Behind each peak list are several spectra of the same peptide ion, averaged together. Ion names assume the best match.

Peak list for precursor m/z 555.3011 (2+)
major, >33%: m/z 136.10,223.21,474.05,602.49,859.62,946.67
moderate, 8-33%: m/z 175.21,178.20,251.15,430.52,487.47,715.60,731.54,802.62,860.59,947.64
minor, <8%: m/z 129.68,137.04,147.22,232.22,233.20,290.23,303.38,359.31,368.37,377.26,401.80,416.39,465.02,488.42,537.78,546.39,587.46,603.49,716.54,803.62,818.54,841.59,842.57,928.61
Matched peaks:
mz,ion
147.22,y1+
303.38,y2+
416.39,y3+
487.47,y4+
602.49,y5+
715.60,y6+
802.62,y7+
401.80,y7++
859.62,y8+
430.52,y8++
946.67,y9+
474.05,y9++
251.15,b2+
841.59,y8-H2O+
928.61,y9-H2O+
233.20,b2-H2O+
290.23,b3-H2O+
377.26,b4-H2O+
223.21,a2+
546.39,precursor-H2O++
488.42,y4+ M+1
603.49,y5+ M+1
716.54,y6+ M+1
803.62,y7+ M+1
860.59,y8+ M+1
947.64,y9+ M+1
Likeliest peptide: YSGSLDALRK
Conf.: firm
Chemical formula: C48H80N14O16
Monoisotopic mass: 1108.5877 Da
Matched intensity: 70%
Order not shown by the fragments: none

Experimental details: The specimen is from Zea mays. Fragmentation used: HCD. Expect fragment mass errors of up to 0.5 m/z.